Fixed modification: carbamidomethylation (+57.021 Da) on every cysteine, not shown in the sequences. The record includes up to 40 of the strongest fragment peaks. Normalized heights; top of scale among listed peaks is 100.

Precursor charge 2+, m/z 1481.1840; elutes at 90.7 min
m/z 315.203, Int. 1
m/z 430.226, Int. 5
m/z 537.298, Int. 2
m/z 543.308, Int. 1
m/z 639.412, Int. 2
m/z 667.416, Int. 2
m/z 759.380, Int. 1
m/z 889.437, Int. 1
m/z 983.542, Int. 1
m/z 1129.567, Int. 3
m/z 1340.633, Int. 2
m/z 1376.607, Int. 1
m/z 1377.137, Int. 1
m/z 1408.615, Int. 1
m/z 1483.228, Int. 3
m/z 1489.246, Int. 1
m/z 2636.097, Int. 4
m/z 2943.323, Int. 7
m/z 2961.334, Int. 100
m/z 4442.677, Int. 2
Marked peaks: 315.203 [y3 +PAK]; 430.226 [y4 +D]; 543.308 [y5 +I]; 759.380 [y7 +DT]; 1340.633 [y12]; 2636.097 [y22]; 667.416 [b6]; 1129.567 [b9 +WEM(ox)]; 639.412 [a6]; 2961.334 [precursor]
Candidate peptides: {"VIILNNWEM(ox)CANM(ox)FGTFEDTIDPAK": 0.90}
Elemental formula: C130H197N31O42S3; Monoisotopic mass: 2960.3395 Da; Error: +4.7 ppm; Share of listed intensity explained: 86%; Bonds covered: 8 of 24; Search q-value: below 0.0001; Protein: Plasma retinol-binding protein II (LOC113056373, A0A6P6L332); Position in protein: 87-111; Order not shown by the fragments: V1-I3, L4-N6, W7-M9, C10-M13, F14-E18, D19-T20, P23-K25

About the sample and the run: For digestion, trypsin was used. Which instrument? timsTOF Pro.